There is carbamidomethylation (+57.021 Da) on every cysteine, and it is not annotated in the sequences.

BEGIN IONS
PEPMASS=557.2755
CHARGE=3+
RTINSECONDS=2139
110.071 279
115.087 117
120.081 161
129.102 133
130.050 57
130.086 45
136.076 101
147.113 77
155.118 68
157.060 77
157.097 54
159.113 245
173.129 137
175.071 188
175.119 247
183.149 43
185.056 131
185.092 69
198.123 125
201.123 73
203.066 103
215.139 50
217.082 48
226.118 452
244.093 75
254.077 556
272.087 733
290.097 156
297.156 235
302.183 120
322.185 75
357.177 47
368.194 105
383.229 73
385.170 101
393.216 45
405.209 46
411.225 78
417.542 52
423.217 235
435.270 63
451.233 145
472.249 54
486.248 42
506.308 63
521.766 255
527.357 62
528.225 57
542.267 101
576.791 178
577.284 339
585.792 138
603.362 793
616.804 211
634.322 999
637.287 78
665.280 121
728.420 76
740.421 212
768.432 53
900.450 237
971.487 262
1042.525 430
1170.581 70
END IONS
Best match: DSSLPQAACHPAIFR
Assignment confidence: 99%
Mods: only the fixed ones | Monoisotopic mass: 1668.8042 Da | Cleavages seen: 13 of 14 | Order taken from the database: D1-S2
Peak annotations:
ion	m/z
immonium H	110.071
immonium F	120.081
internal SL-CO	173.129
a2	175.071
y1	175.119
b2-H2O	185.056
internal PQ-CO	198.123
internal SL	201.123
b2	203.066
internal PQ	226.118
b3-H2O	272.087
b3	290.097
internal PQA	297.156
y5 2+	302.183
y2	322.185
internal PQAA	368.194
b4-H2O	385.170
y3	435.270
y8 2+	486.248
y4	506.308
y9 2+	521.766
internal PQAAC	528.225
y10-NH3 2+	577.284
y10 2+	585.792
y5	603.362
y11 2+	634.322
internal PQAACH	665.280
y6	740.421
y7	900.450
y8	971.487
y9	1042.525
y10	1170.581

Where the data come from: The sample: run type: standard. Peptide fragmentation: HCD. These are synthetic peptides, not a digest.